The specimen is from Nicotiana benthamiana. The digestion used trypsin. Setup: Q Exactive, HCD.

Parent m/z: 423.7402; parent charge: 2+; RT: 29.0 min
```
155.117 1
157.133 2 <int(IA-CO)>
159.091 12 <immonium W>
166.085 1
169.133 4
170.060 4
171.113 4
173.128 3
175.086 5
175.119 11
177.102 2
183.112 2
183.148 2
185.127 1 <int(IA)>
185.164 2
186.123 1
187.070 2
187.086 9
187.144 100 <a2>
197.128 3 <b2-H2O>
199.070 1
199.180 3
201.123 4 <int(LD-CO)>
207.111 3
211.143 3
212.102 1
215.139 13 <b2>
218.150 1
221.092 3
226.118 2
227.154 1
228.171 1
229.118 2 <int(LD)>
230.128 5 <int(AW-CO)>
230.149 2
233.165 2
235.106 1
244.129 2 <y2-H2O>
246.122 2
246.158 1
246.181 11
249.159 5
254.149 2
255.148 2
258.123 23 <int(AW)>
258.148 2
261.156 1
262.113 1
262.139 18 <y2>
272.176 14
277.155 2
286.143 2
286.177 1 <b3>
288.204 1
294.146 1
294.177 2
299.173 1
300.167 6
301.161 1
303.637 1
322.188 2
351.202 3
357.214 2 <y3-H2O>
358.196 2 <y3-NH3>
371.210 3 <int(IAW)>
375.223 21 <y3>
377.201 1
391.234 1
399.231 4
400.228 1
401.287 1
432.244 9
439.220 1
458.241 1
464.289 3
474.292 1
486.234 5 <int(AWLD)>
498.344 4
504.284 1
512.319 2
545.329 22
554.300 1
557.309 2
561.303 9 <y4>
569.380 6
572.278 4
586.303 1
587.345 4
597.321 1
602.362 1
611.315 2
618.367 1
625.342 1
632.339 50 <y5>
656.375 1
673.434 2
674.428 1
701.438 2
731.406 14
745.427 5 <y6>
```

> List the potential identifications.
TIAWLDK (prob. 98%)

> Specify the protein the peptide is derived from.
Succinate dehydrogenase [ubiquinone] flavoprotein subunit, mitochondrial (LOC104241425, A0A1U7Y5Z6, Nicotiana sylvestris), residues 478 to 484 (not unique: other genes encoding it, 1).

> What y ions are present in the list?
y2, y3, y4, y5 and y6.